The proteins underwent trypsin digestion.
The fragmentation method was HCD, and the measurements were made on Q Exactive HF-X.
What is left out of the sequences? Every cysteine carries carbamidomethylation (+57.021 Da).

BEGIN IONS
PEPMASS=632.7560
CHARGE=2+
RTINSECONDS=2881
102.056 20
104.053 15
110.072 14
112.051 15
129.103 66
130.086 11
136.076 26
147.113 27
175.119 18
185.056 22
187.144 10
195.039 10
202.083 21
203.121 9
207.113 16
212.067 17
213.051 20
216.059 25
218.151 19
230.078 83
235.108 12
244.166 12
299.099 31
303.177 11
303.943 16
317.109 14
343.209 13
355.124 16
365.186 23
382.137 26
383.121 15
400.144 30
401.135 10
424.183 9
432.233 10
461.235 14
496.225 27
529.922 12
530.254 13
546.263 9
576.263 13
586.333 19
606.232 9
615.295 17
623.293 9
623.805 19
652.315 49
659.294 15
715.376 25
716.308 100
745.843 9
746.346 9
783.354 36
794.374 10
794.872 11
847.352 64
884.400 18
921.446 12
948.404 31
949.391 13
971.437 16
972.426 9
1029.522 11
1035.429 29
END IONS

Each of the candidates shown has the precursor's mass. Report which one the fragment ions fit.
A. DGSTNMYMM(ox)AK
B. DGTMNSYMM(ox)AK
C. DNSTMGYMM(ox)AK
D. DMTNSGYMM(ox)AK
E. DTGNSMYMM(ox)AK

It's C: DNSTMGYMM(ox)AK.

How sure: strong
Peak assignments: 104.053 is imm. M; 129.103 is y1-18; 130.086 is y1-17; 136.076 is imm. Y; 147.113 is y1; 202.083 is a2; 212.067 is b2-18; 213.051 is b2-17; 218.151 is y2; 230.078 is b2; 299.099 is b3-18; 317.109 is b3; 365.186 is y3; 400.144 is b4-18; 401.135 is b4-17; 424.183 is y7^2+; 496.225 is y4; 652.315 is y6-64; 659.294 is y5; 716.308 is y6; 783.354 is y7-64; 847.352 is y7; 884.400 is y8-64; 948.404 is y8; 971.437 is y9-64; 1035.429 is y9